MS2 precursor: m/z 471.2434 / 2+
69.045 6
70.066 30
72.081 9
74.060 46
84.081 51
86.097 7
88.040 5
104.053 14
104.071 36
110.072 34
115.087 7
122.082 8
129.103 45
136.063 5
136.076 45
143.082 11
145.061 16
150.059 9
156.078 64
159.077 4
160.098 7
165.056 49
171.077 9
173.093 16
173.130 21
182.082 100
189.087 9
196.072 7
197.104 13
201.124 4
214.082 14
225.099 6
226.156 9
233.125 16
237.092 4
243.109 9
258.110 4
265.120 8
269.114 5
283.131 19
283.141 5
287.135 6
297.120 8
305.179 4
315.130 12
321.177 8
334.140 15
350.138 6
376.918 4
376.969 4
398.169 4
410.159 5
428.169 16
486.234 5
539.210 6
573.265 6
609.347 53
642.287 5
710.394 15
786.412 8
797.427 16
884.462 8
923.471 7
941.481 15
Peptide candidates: {"GSSTPRISH": "99%"}
Calculated mass: 940.4726 Da | Intensity explained: 35% | Backbone bonds with an ion: 6 of 8 | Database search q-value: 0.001 | Protein: Protein phosphatase Slingshot homolog 2 (SSH2, Q76I76) | Location: 56-64 | Protein's organism: Homo sapiens
Annotation: 70.066 imm(P), 74.060 imm(T), 86.097 imm(L/I), 110.072 imm(H), 145.061 b2, 156.078 y1, 214.082 b3-18, 225.099 y2-18, 243.109 y2, 305.179 y5^2, 315.130 b4-18, 609.347 y5, 710.394 y6, 786.412 b8, 797.427 y7, 884.462 y8, 941.481 precursor

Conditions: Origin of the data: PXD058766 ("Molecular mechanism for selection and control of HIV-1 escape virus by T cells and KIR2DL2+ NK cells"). Organisms in this study: Homo sapiens and Human immunodeficiency virus 1. Which protease was used? None; the peptides were measured undigested. The instrument used was Q Exactive HF.